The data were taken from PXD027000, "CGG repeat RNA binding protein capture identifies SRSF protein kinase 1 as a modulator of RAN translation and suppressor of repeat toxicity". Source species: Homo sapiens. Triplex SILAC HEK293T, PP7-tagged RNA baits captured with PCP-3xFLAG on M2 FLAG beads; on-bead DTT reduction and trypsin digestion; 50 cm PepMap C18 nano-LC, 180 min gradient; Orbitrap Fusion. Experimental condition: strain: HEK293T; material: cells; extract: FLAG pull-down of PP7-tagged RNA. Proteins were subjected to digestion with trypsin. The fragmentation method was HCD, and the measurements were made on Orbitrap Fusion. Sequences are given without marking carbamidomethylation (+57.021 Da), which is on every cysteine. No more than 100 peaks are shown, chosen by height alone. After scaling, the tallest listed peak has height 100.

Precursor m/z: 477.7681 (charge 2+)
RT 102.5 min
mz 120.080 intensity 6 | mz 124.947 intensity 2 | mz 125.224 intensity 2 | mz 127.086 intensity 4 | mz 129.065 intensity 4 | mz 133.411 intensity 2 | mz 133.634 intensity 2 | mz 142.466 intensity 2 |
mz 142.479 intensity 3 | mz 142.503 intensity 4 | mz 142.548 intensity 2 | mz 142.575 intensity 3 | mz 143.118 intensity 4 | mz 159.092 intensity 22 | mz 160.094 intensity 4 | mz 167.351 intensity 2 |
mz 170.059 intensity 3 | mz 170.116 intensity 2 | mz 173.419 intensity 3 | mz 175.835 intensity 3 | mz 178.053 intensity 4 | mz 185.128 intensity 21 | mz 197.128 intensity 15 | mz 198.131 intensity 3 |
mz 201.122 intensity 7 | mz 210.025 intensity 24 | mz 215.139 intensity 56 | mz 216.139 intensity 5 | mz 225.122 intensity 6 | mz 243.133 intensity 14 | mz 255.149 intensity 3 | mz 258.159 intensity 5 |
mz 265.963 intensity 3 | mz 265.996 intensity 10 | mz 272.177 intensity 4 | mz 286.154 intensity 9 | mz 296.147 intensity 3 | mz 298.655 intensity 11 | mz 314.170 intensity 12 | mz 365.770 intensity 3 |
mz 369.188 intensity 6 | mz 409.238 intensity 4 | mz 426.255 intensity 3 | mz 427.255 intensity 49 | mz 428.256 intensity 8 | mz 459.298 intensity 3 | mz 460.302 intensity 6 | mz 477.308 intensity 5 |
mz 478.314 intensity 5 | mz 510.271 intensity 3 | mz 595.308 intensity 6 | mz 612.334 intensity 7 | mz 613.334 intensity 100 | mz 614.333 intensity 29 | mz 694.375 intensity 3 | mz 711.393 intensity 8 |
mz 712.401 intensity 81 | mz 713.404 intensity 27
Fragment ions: y4 (613.334), y5 (712.401), a2 (215.139), y3 (427.255), y4 isotope (614.333), y5 isotope (713.404), imm W (159.092), y1 (185.128), b2 (243.133), y2 (314.170), y4-17^2+ (298.655), VW internal (286.154), y3 isotope (428.256), b2-18 (225.122), VW-28 internal (258.159), imm W isotope (160.094), b4-18 (510.271)
Match: EIVWLER[Label:13C(6)15N(4)], probability 0.99
Mods: a heavy SILAC label on R7; Precursor mass error: +0.7 ppm; Share of listed intensity explained: 70%; Bond coverage: 5 of 6; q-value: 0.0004; Organism: Homo sapiens